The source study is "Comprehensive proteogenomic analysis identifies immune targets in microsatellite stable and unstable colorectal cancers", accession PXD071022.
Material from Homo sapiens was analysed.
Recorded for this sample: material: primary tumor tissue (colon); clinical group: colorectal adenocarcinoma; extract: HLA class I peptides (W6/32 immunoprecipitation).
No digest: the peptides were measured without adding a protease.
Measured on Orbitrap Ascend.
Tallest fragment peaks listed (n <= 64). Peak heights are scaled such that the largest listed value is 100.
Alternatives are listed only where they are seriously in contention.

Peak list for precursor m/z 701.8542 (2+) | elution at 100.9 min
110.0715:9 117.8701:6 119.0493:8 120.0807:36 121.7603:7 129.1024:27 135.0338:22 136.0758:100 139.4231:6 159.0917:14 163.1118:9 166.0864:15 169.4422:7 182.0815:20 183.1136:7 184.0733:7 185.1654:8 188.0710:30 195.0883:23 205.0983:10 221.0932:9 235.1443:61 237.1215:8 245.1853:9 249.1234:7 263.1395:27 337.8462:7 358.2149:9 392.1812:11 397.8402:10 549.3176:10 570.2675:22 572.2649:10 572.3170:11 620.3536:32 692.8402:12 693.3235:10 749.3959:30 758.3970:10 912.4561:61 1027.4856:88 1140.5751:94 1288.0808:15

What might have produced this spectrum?
VYLDYEAGRLGF (secure)

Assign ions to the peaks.
120.0807 immonium F; 136.0758 immonium Y; 166.0864 y1; 205.0983 y2-H2O; 235.1443 a2; 263.1395 b2; 358.2149 b3-H2O; 392.1812 internal YLD; 549.3176 y5; 620.3536 y6; 749.3959 y7; 912.4561 y8; 1027.4856 y9; 1140.5751 y10

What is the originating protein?
E3 ubiquitin-protein ligase TRIM41 (TRIM41, Q8WV44), residues 581 to 592.

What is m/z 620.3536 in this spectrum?
The ion observed at m/z 620.3536 is y6. It represents the last 6 residues (AGRLGF), charge 1+.

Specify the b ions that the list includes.
b2.